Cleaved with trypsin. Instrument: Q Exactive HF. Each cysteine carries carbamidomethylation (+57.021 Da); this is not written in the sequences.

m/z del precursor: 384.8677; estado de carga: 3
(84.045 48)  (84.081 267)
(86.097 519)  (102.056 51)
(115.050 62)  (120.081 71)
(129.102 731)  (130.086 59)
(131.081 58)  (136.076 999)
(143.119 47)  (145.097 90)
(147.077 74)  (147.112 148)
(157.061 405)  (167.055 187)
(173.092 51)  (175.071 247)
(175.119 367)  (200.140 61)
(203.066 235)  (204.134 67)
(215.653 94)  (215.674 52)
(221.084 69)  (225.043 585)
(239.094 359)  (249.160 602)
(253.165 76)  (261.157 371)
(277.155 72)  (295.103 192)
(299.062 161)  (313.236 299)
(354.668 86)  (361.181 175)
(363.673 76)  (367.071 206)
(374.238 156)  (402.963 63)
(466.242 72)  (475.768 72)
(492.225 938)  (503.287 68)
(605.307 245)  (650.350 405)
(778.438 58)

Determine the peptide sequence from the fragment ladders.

From precursor m/z 384.8677 and charge 3+, the neutral mass comes to 1151.581 Da.

y ions, from the C-terminus, starting at water plus a proton (19.018):
y1 147.112: +128.094 = K
y2 204.134: +57.022 = G
y3 261.157: +57.023 = G
y4 374.238: +113.081 = L/I
y5 503.287: +129.049 = E
y6 650.350: +147.063 = F
y7 778.438: +128.088 = K
The whole peptide (MH+) lies 374.15 above the last y ion, matching a gap of unknown composition

Partial sequence: (374.15 Da)KFELGGK. Each L may be isoleucine.

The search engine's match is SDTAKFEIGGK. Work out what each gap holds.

SDTA weighs 374.144, for the gap of 374.15.
Whole peptide: calculated 1151.582 Da, measured 1151.581.

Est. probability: 99%
Marked peaks: y1-H2O at 129.102 | imm(L/I) at 86.097 | y6 at 650.350 | y3 at 261.157 | imm(K-NH3) at 84.081 | a2 at 175.071 | b2 at 203.066 | y4 at 374.238 | y1 at 147.112 | y9(2+) at 475.768 | imm(F) at 120.081 | y5 at 503.287 | y2 at 204.134 | y1-NH3 at 130.086 | y3(2+) at 131.081 | y7 at 778.438 | imm(E) at 102.056 | imm(E-H2O) at 84.045